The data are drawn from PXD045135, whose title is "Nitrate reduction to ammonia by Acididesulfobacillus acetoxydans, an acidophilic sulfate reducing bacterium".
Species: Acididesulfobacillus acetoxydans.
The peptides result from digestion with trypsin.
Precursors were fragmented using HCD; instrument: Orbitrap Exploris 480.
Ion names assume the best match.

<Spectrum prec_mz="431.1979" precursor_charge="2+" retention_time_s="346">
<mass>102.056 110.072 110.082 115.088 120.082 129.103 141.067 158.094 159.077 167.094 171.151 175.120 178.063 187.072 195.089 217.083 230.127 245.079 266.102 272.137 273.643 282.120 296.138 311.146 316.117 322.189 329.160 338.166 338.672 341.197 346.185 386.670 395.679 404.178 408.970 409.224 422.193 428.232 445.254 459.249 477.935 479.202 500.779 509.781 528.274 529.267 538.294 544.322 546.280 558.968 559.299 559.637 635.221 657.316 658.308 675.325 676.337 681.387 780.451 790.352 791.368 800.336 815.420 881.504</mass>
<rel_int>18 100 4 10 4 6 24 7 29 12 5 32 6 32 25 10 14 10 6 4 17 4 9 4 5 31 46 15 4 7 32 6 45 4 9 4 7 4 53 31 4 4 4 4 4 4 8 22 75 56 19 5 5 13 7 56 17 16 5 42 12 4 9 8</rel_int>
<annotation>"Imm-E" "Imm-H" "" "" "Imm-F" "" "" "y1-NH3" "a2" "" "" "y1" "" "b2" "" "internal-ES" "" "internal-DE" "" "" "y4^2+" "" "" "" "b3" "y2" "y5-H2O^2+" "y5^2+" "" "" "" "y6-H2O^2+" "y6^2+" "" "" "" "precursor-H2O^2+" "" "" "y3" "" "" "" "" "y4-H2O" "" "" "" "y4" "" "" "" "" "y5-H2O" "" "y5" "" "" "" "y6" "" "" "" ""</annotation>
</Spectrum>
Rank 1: ADESHFR
Chance of being right: 99%
Runners-up: nothing close
Molecular formula: C36H52N12O13
Precursor mass error: +4.1 ppm
Intensity explained: 58%
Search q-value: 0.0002
Protein: Penicillin binding protein transpeptidase domain (DEACI_0195, A0A8S0WQV9)
Location: 44-50
Stretches of unproven order: none